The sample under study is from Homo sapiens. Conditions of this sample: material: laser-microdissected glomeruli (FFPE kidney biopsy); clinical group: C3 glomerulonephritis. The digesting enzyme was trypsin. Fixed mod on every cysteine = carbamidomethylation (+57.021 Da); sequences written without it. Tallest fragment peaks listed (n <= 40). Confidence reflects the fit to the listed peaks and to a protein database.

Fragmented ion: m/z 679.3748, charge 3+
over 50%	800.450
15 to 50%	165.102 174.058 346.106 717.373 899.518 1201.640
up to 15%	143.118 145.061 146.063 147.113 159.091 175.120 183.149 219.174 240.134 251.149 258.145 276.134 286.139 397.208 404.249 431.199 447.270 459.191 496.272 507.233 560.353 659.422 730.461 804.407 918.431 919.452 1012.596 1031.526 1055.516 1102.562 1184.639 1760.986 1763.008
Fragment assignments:
int SG: 145.061
y1+: 175.120
int LSG-H2O: 240.134
int LH: 251.149
int LSG: 258.145
b2+: 276.134
int PVLH: 447.270
y5+: 507.233
int PVLHL: 560.353
int PVLHLV: 659.422
y7+: 717.373
b15-NH3++: 800.450
y8+: 804.407
y9+: 918.431
y10+: 1031.526
y11+: 1102.562
y12+: 1201.640
y17+: 1760.986
Peptide: FQPVLHLVALNSPLSGGMR
Match confidence: 0.99
Not ruled out: none close
Mods: none
Precursor error: -0.6 ppm
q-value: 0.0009
Protein's organism: Homo sapiens
Measured neutral mass: 2035.103 Da
Peptide ends: one end was not made by the enzyme